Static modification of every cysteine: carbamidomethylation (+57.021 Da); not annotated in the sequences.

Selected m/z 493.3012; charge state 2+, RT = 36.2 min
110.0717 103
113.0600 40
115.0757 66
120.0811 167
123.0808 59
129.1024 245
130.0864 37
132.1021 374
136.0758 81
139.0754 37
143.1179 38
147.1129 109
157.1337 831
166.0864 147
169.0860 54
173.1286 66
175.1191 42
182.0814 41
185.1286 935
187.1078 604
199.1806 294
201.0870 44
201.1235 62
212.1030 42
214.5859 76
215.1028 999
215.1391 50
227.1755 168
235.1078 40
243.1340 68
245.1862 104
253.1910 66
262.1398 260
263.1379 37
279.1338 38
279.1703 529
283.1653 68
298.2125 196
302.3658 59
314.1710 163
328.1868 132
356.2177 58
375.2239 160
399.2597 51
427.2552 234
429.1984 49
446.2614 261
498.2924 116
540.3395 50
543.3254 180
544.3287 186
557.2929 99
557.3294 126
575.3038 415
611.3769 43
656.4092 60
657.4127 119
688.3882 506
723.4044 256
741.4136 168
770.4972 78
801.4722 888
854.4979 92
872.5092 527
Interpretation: IALLEAIDK (confidence 0.99)
Modified residues: none
Elemental formula: C45H80N10O14
Calculated monoisotopic mass: 984.5855 Da
Explained intensity: 55%
Bond coverage: 8 of 8
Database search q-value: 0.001
Precursor neutral mass: 984.588 Da
Annotation: 129.1024: y1-H2O | 130.0864: y1-NH3 | 147.1129: y1 | 157.1337: a2 | 185.1286: b2 | 199.1806: int(LL-CO) | 201.0870: int(EA) | 215.1391: int(LE-CO) | 227.1755: int(LL) | 243.1340: int(LE) | 262.1398: y2 | 298.2125: b3 | 314.1710: int(LEA) | 356.2177: int(LLE) | 375.2239: y3 | 427.2552: int(ALLE) | 429.1984: int(EAID) | 446.2614: y4 | 540.3395: b5 | 557.2929: y5-H2O | 575.3038: y5 | 611.3769: b6 | 688.3882: y6 | 801.4722: y7 | 854.4979: y8-H2O | 872.5092: y8

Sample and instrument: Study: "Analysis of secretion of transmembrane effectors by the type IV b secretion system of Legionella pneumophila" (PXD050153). The sample is from Legionella pneumophila. Peptides were generated by digestion with trypsin. Mass spectrometer Q Exactive, fragmentation HCD.